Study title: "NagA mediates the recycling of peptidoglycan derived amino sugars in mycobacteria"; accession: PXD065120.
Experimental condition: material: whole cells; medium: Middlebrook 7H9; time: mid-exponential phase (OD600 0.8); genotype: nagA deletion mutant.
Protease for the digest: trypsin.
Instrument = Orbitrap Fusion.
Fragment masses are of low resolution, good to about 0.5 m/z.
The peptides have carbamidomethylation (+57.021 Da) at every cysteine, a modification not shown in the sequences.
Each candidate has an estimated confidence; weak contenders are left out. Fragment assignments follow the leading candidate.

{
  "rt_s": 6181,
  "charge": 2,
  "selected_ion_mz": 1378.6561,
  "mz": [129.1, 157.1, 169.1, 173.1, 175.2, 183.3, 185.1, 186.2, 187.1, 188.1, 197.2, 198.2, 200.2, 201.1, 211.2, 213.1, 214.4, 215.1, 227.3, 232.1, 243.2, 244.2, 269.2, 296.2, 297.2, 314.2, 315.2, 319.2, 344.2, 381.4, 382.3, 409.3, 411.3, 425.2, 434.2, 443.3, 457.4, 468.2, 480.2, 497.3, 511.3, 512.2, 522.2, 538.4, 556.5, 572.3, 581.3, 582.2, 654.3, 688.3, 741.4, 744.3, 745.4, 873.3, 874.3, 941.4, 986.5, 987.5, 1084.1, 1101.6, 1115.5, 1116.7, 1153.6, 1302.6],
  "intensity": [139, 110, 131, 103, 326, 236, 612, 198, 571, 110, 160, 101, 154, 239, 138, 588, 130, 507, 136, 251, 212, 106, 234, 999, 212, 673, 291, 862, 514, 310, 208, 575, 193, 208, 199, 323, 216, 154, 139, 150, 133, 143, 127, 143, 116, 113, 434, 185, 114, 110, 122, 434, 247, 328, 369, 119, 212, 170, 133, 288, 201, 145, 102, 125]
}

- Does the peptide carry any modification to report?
  None to report.

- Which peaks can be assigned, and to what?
  175.2 is y1; 232.1 is y2; 319.2 is y3; 434.2 is y4; 581.3 is y5; 744.3 is y6; 873.3 is y7; 986.5 is y8; 1115.5 is y9; 213.1 is b2; 314.2 is b3; 157.1 is y1-18; 215.1 is y2-17; 296.2 is b3-18; 409.3 is b4-18; 538.4 is b5-18; 185.1 is a2; 582.2 is y5 13C; 745.4 is y6 13C; 987.5 is y8 13C; 1116.7 is y9 13C

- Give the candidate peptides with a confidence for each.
  #1 IVTIEPSLSTEGNNWEIEYFDSGR | 0.99